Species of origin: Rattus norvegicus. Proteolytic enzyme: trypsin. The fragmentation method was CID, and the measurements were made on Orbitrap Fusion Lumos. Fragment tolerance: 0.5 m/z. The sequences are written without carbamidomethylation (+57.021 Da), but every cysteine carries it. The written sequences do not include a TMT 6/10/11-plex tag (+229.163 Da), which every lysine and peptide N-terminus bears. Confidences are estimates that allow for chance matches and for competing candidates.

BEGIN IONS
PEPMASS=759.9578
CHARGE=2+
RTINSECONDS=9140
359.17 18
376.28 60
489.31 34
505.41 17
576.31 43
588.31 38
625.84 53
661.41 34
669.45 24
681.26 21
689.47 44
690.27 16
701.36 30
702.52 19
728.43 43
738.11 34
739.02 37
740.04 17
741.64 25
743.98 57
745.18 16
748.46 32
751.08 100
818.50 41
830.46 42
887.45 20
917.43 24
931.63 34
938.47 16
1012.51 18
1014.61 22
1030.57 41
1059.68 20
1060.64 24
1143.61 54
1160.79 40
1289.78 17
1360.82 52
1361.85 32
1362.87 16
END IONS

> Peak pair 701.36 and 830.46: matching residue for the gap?
Subtraction gives 129.10, which matches the residue mass of glutamate (E) (129.04).

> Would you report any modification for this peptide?
Modifications to report: none.

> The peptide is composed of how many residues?
The peptide has 9 residues.

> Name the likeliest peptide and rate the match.
ETQIESLIK
Conf.: confident, 99%
Next best: none found

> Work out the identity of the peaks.
751.08 -> precursor-H2O++, 376.28 -> y1, 1143.61 -> b8, 689.47 -> y4, 830.46 -> b5, 1030.57 -> b7, 818.50 -> y5, 1160.79 -> y8, 588.31 -> b3, 489.31 -> y2, 931.63 -> y6, 701.36 -> b4, 917.43 -> b6, 1059.68 -> y7, 1012.51 -> b7-H2O, 359.17 -> b1

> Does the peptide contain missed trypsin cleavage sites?
None present.

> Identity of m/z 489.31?
m/z 489.31: y2, the last 2 residues (IK), charge 1+.

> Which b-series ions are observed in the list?
b1, b3, b4, b5, b6, b7 and b8.